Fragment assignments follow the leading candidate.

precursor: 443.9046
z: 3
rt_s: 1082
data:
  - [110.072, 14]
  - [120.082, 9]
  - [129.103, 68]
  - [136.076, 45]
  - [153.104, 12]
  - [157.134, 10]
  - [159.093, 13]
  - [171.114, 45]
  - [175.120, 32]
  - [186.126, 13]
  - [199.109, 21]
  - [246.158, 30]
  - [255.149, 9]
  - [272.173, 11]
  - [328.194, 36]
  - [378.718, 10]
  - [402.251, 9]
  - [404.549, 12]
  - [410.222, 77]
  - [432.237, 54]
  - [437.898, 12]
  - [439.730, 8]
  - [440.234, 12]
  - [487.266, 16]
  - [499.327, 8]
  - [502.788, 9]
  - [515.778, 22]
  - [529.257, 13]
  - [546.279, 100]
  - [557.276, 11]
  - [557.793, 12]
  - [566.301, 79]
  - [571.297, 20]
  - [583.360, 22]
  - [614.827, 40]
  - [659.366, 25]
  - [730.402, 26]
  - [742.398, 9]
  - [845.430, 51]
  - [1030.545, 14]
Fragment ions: 175.120 y1 +R; 246.158 y2 +A; 432.237 y3 +W; 546.279 y4 +N; 659.366 y5 +L; 730.402 y6 +A; 845.430 y7 +D; 487.266 y8++ +K; 1030.545 y9 +G; 515.778 y9++; 566.301 y10++ +T; 614.827 y11++ +P; 410.222 y11+++; 199.109 b2 +TP; 529.257 y4-NH3; 557.793 y10-NH3++; 171.114 a2; 437.898 prec-H2O+++; 186.126 int. GK; 159.093 W immonium
Rank 1: TPTGKDALNWAR
ID confidence: 99%
Chemical formula: C58H92N18O18
Precursor error: +6.2 ppm
Explained intensity: 67%
Bonds covered: 11 of 11
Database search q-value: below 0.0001
From protein: Imidazole glycerol phosphate synthase subunit HisF (hisF, A0A8S0Y3U1)
Species: Acididesulfobacillus acetoxydans
Neutral mass: 1328.692 Da
Order taken from the database: none

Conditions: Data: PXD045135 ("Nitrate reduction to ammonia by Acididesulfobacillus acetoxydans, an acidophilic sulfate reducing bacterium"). The sample comes from Acididesulfobacillus acetoxydans. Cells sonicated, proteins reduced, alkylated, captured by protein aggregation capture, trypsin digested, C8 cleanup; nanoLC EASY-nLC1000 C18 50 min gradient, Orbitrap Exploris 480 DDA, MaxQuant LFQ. Digested with trypsin. The instrument in this experiment was Orbitrap Exploris 480; ions were fragmented by HCD.